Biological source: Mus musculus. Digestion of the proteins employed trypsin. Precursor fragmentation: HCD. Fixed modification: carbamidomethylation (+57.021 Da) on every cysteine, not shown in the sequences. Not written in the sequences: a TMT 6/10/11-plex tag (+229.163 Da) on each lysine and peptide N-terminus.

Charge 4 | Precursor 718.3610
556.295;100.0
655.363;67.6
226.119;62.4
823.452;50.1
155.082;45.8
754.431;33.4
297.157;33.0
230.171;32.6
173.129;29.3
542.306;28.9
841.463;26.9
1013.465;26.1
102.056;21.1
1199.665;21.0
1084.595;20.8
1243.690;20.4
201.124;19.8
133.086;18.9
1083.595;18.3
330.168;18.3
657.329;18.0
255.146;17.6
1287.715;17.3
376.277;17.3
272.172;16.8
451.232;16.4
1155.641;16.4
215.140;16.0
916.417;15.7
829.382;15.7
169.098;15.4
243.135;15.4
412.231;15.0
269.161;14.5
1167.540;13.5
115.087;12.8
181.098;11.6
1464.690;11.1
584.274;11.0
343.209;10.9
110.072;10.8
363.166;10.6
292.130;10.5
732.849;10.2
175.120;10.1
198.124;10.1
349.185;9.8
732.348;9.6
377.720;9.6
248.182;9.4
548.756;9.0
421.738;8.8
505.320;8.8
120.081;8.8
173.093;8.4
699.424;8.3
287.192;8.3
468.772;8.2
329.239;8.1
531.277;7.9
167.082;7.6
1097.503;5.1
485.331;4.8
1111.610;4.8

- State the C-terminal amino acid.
  R, arginine.

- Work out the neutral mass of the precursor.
  Subtract 1.00728 from the m/z and multiply the result by 4: 2869.415 Da.

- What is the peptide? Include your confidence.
  1. GPGDVVSIEILPGAAAT(ph)PSGDDAQAPR	0.99

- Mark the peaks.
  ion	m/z
immonium E	102.06
int PG	155.08
int AP	169.10
int SI-CO	173.13
y1	175.12
int SI	201.12
int IE-CO	215.14
int PGA	226.12
tag ion	230.17
int IE	243.14
y2-NH3	255.15
y2	272.17
b1	287.19
int QAP	297.16
int SIE	330.17
y3	343.21
y5	542.31
y11-H3PO4++	548.76
b4	556.30
y12-H3PO4++	584.27
b5	655.36
y6	657.33
y16-H3PO4++	732.35
y16-H3PO4++ M+1	732.85
b6	754.43
b7-H2O	823.45
y8	829.38
b7	841.46
y9	916.42
y10	1013.47
b9	1083.60
b9 M+1	1084.60
y12-H3PO4	1167.54

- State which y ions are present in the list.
  y1, y2, y3, y5, y6, y8, y9 and y10.